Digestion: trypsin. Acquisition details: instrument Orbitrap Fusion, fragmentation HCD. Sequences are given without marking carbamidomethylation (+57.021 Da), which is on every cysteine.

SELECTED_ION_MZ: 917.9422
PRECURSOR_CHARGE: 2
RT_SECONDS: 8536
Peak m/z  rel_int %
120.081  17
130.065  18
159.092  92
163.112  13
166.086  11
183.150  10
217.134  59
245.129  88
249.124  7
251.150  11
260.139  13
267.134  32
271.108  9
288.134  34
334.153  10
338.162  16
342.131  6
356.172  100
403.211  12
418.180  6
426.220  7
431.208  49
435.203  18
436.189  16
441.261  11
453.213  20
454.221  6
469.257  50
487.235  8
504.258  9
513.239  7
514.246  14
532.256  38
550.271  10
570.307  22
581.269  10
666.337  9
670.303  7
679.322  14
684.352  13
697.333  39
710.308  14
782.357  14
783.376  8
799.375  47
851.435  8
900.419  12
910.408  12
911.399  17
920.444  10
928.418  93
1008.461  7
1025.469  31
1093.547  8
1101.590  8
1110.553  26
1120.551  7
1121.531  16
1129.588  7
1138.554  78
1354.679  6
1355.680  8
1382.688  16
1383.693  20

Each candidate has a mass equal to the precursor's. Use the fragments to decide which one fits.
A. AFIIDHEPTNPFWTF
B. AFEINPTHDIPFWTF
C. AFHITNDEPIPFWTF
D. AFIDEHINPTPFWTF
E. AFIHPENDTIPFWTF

C fits best. b and y ion matches: 6 for A, 8 for B, 14 for C, 6 for D and 9 for E.

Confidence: almost certain, 99%
Identified fragments: y1 = 166.086 | y2 = 267.134 | y3 = 453.213 | y5 = 697.333 | b3 = 356.172 | b4 = 469.257 | b5 = 570.307 | b6 = 684.352 | b7 = 799.375 | b8 = 928.418 | b9 = 1025.469 | b9++ = 513.239 | b10 = 1138.554 | b12 = 1382.688 | y2-H2O = 249.124 | y3-H2O = 435.203 | y5-H2O = 679.322 | b3-H2O = 338.162 | b6-H2O = 666.337 | b7-NH3 = 782.357 | b8-H2O = 910.408 | b8-NH3 = 911.399 | b10-H2O = 1120.551 | b10-NH3 = 1121.531 | a4 = 441.261 | a8 = 900.419 | a10 = 1110.553 | a12 = 1354.679 | internal PF-CO = 217.134 | internal PF = 245.129 | internal HI = 251.150 | internal WT-CO = 260.139 | internal WT = 288.134 | internal FW = 334.153 | internal DEP = 342.131 | internal PFW = 431.208 | internal PFWT = 532.256 | imm(F) = 120.081 | imm(W) = 159.092 | a12 M+1 = 1355.680 | b12 M+1 = 1383.693